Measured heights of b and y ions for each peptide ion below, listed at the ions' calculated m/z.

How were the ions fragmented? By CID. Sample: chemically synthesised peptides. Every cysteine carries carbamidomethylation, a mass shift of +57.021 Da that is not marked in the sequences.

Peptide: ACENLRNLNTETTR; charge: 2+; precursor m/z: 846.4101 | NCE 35
276.167 7.0 "y2" / 361.118 3.0 "b3" / 377.214 42.0 "y3" / 429.698 2.0 "b7(2+)" / 474.741 1.0 "y8(2+)" / 475.161 4.0 "b4" / 486.240 4.0 "b8(2+)" / 506.257 15.0 "y4" / 543.261 9.0 "b9(2+)" / 552.791 9.0 "y9(2+)" /
588.245 12.0 "b5" / 593.785 7.0 "b10(2+)" / 607.305 21.0 "y5" / 609.333 10.0 "y10(2+)" / 658.307 20.0 "b11(2+)" / 666.355 100.0 "y11(2+)" / 708.830 2.0 "b12(2+)" / 721.348 38.0 "y6" / 730.876 25.0 "y12(2+)" / 744.346 37.0 "b6" /
759.354 3.0 "b13(2+)" / 810.892 15.0 "y13(2+)" / 834.432 25.0 "y7" / 858.389 11.0 "b7" / 948.474 74.0 "y8" / 971.473 23.0 "b8" / 1085.516 26.0 "b9" / 1104.576 3.0 "y9" / 1186.563 15.0 "b10" / 1315.606 72.0 "b11" /
1416.654 12.0 "b12" / 1460.745 1.0 "y12" / 1517.701 14.0 "b13"

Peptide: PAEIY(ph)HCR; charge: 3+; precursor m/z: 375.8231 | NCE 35
169.097 8.0 "b2" / 175.119 4.0 "y1" / 236.608 6.0 "y3(2+)" / 298.140 5.0 "b3" / 335.150 21.0 "y2" / 358.123 9.0 "y4(2+)" / 396.160 9.0 "b6(2+)" / 411.224 5.0 "b4" / 414.665 17.0 "y5(2+)" / 472.209 9.0 "y3" /
476.175 2.0 "b7(2+)" / 479.186 21.0 "y6(2+)" / 514.705 100.0 "y7(2+)" / 654.253 1.0 "b5" / 715.238 5.0 "y4" / 828.322 2.0 "y5"

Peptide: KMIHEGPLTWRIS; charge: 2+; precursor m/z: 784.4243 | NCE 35
373.227 5.0 "b3" / 375.235 4.0 "y3" / 397.205 2.0 "b7(2+)" / 436.753 1.0 "y7(2+)" / 465.264 1.0 "y8(2+)" / 510.286 15.0 "b4" / 561.314 12.0 "y4" / 598.315 27.0 "y10(2+)" / 639.328 34.0 "b5" / 654.857 19.0 "y11(2+)" /
662.362 10.0 "y5" / 675.361 33.0 "b11(2+)" / 696.350 10.0 "b6" / 720.377 32.0 "y12(2+)" / 731.903 30.0 "b12(2+)" / 775.446 18.0 "y6" / 872.499 25.0 "y7" / 906.487 7.0 "b8" / 929.520 100.0 "y8" / 1007.534 7.0 "b9" /
1058.563 56.0 "y9" / 1193.614 5.0 "b10" / 1195.622 39.0 "y10" / 1308.706 8.0 "y11" / 1439.746 3.0 "y12"

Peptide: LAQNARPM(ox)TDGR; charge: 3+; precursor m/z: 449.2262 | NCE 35
185.128 16.0 "b2" / 232.140 10.0 "y2" / 313.187 6.0 "b3" / 327.688 4.0 "b6(2+)" / 346.655 9.0 "y6(2+)" / 347.167 3.0 "y3" / 376.214 6.0 "b7(2+)" / 424.706 21.0 "y7(2+)" / 427.230 3.0 "b4" / 460.224 13.0 "y8(2+)" /
498.267 3.0 "b5" / 517.246 50.0 "y9(2+)" / 557.769 4.0 "b10(2+)" / 581.275 100.0 "y10(2+)" / 616.794 44.0 "y11(2+)" / 654.368 2.0 "b6" / 692.303 6.0 "y6"

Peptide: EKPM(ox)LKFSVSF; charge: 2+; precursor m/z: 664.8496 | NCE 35
253.118 13.0 "y2" / 258.145 5.0 "b2" / 352.187 3.0 "y3" / 355.198 1.0 "b3" / 357.695 2.0 "y6(2+)" / 414.237 2.0 "y7(2+)" / 439.219 4.0 "y4" / 445.744 2.0 "b7(2+)" / 487.754 3.0 "y8(2+)" / 489.260 4.0 "b8(2+)" /
502.233 10.0 "b4" / 536.281 82.0 "y9(2+)" / 538.794 6.0 "b9(2+)" / 582.310 20.0 "b10(2+)" / 586.287 5.0 "y5" / 600.328 25.0 "y10(2+)" / 615.317 14.0 "b5" / 714.382 17.0 "y6" / 743.412 5.0 "b6" / 827.466 10.0 "y7" /
890.480 9.0 "b7" / 974.502 3.0 "y8" / 977.512 3.0 "b8" / 1071.554 100.0 "y9" / 1076.581 13.0 "b9" / 1163.613 1.0 "b10"

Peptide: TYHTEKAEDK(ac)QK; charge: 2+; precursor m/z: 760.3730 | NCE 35
275.171 3.0 "y2" / 402.177 21.0 "b3" / 445.277 72.0 "y3" / 503.225 11.0 "b4" / 538.238 1.0 "b9(2+)" / 560.304 29.0 "y4" / 623.291 4.0 "b10(2+)" / 628.318 100.0 "y10(2+)" / 632.267 28.0 "b5" / 687.320 16.0 "b11(2+)" /
689.346 16.0 "y5" / 709.849 7.0 "y11(2+)" / 831.400 7.0 "b7" / 888.479 30.0 "y7" / 960.442 14.0 "b8" / 1017.521 18.0 "y8" / 1075.469 62.0 "b9" / 1118.569 35.0 "y9" / 1245.575 8.0 "b10" / 1255.628 3.0 "y10" /
1373.633 3.0 "b11"